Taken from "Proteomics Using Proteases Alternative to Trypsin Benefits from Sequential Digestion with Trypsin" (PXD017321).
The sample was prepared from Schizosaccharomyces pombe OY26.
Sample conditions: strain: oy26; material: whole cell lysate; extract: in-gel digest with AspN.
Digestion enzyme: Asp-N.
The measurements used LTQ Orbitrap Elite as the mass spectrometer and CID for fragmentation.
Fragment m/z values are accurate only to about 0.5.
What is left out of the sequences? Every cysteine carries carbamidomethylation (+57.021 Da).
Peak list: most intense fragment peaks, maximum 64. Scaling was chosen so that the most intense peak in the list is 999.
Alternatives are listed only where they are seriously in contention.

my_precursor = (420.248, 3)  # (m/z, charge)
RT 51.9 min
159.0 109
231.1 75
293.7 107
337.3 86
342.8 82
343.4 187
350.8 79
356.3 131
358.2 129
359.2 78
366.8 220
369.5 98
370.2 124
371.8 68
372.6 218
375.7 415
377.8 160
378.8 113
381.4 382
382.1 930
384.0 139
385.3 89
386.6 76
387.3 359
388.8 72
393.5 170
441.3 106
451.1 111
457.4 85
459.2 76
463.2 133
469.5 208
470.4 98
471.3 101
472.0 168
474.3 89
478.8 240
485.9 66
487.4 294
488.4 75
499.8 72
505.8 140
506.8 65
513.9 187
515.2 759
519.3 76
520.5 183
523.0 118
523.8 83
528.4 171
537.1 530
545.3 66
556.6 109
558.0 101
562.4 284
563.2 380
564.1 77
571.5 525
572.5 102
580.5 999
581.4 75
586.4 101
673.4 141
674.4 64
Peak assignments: 159.0 = a2, 231.1 = y2, 293.7 = y5(2+), 337.3 = b6(2+), 381.4 = b10(3+), 382.1 = y10(3+), 386.6 = b7(2+), 393.5 = y7(2+), 471.3 = y8(2+), 474.3 = b4, 487.4 = y4, 488.4 = y4 isotope, 515.2 = b9(2+), 537.1 = y9(2+), 545.3 = b5, 571.5 = b10(2+), 586.4 = y5, 673.4 = b6, 674.4 = b6 isotope
Top hit: DAMRAKVQKLV
Posterior probability: 99%
Runners-up: -
Elemental formula: C54H99N17O15S | Calculated monoisotopic mass: 1257.7227 Da | Explained intensity: 39% | Cleavages seen: 9 of 10 | Species: Schizosaccharomyces pombe | Residues whose order the peaks leave open: Q8-K9